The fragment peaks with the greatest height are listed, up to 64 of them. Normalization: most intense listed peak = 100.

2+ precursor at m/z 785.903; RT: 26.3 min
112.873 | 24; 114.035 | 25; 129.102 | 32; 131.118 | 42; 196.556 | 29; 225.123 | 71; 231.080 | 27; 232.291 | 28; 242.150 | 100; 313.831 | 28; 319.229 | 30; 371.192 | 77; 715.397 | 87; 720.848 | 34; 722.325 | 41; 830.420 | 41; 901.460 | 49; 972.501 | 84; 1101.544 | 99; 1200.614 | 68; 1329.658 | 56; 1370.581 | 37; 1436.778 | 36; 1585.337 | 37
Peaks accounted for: 129.102 [y1-H2O], 225.123 [b2-NH3], 242.150 [b2], 371.192 [b3], 715.397 [y5], 720.848 [y12-NH3++], 830.420 [y6], 901.460 [y7], 972.501 [y8], 1101.544 [y9], 1200.614 [y10], 1329.658 [y11]
Assignment: LQEVEAADQHFRK 99%
Modified residues: none
Calculated monoisotopic mass: 1569.7900 Da
Protein: Sorting nexin-1 (SNX1, A0A671VPE9)
Residues the ladder does not order: L1-Q2, Q9-K13

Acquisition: The specimen is from Sparus aurata. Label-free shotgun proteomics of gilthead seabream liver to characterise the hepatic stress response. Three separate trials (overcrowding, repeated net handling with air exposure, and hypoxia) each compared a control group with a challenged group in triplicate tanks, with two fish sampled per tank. The sample: material: liver; trial: overcrowding; time: 54 days. Peptides were produced with trypsin as the protease. The mass spectrometer was Q Exactive.